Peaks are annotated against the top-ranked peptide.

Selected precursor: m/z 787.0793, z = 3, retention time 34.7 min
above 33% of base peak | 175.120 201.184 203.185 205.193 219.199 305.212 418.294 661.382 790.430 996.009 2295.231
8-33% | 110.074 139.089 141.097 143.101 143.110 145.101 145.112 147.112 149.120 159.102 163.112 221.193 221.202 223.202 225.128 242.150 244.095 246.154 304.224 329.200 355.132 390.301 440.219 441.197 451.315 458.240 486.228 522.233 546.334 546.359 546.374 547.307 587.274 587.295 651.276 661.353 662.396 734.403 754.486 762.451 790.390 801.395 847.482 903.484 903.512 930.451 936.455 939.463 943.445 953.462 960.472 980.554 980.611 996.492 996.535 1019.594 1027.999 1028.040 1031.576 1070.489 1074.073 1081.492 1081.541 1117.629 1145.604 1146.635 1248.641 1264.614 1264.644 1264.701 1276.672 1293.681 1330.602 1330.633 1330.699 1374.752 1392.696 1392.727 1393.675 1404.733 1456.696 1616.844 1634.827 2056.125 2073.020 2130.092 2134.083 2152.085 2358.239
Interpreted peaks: 175.12: y_1, 246.15: y_2, 305.21: intact tag, 390.30: a_1, 418.29: b_1, 522.23: y_4, 546.36: b_2, 587.27: y_5-CH4SO, 651.28: y_5, 661.38: b_3, 790.43: b_4, 903.51: b_5, 1031.58: b_6, 1145.60: b_7, 1276.67: b_8, 1392.73: y_9-CH4SO, 1456.70: y_9
Rank 1: [iTRAQ8plex]-LQDEIQNMK[iTRAQ8plex]EEM[Oxidation]AR
Certainty: 0.99
Modified residues: an iTRAQ 8-plex tag on the N-terminus, an iTRAQ 8-plex tag on K9 and oxidation on M12
Formula: C84[13C]14H167N27[15N]2O33S2
Intensity explained: 28%
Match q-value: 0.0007
Source protein: Vimentin (VIM, A0ABI7YXG4)
Measured neutral mass: 2358.216 Da
Stretches of unproven order: E11-M12

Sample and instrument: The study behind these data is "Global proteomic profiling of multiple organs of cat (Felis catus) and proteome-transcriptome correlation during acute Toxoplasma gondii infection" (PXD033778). In terms of species, the sample is from Felis catus. The sample: time: 7 days post-infection. Peptides were produced with trypsin as the protease. What were the spectra measured on? TripleTOF 5600.